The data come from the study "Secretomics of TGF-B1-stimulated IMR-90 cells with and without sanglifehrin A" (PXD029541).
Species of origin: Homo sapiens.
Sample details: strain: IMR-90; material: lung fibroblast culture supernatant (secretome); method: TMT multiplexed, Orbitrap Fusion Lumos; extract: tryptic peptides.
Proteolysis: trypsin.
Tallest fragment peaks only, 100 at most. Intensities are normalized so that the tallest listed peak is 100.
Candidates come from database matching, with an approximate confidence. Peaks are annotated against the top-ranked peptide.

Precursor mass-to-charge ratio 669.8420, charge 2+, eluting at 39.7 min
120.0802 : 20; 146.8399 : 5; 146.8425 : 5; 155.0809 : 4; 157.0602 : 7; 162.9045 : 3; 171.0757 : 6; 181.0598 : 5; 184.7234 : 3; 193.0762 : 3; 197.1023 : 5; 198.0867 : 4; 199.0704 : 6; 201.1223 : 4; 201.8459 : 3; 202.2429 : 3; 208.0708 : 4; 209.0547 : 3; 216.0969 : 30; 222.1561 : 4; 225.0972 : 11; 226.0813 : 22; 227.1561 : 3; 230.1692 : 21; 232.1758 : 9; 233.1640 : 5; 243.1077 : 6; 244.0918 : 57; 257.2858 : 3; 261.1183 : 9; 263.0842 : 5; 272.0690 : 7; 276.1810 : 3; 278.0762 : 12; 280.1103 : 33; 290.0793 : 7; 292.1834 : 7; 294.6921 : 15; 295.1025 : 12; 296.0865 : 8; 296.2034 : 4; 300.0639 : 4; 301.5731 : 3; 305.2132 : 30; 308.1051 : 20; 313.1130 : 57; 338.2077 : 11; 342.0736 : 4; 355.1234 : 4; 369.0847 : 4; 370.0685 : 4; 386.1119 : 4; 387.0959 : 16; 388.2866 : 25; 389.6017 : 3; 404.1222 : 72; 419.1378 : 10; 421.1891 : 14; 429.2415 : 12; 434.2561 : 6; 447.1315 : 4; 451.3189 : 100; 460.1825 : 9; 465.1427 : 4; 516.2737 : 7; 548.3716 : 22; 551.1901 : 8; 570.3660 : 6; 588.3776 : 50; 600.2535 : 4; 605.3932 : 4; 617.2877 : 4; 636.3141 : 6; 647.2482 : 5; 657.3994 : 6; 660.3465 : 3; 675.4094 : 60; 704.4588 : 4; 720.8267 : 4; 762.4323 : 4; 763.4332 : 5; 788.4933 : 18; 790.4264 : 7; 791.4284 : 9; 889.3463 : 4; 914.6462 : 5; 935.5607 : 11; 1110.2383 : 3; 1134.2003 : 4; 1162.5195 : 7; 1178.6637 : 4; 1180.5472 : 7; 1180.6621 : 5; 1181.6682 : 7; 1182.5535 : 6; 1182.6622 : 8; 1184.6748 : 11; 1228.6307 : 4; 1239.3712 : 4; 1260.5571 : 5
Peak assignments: 451.3189: y1, 588.3776: y2, 675.4094: y3, 788.4933: y4, 935.5607: y5, 244.0918: b2, 404.1222: b3, 551.1901: b4, 570.3660: y2-H2O, 657.3994: y3-H2O, 226.0813: b2-H2O, 386.1119: b3-H2O, 387.0959: b3-NH3, 647.2482: b5-NH3, 216.0969: a2, 197.1023: internal-SH-CO, 201.1223: internal-LS, 225.0972: internal-SH, 272.0690: internal-EC[+57.0215]-H2O, 280.1103: internal-C[+57.0215]F-CO, 290.0793: internal-EC[+57.0215], 308.1051: internal-C[+57.0215]F, 421.1891: internal-C[+57.0215]FL, 120.0802: Imm-F, 305.2132: cleaved tag
Top hit: NEC[+57.0215]FLSHK[+304.2071] [0.99]
Chemical formula: C52[13C]7H92N14[15N]2O17S; Monoisotopic mass: 1337.6723 Da; Explained intensity: 54%; Backbone bonds with an ion: 6 of 7; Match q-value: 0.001; Protein match: Albumin (ALB, P02769); Protein's organism: Bos taurus; Order taken from the database: N1-E2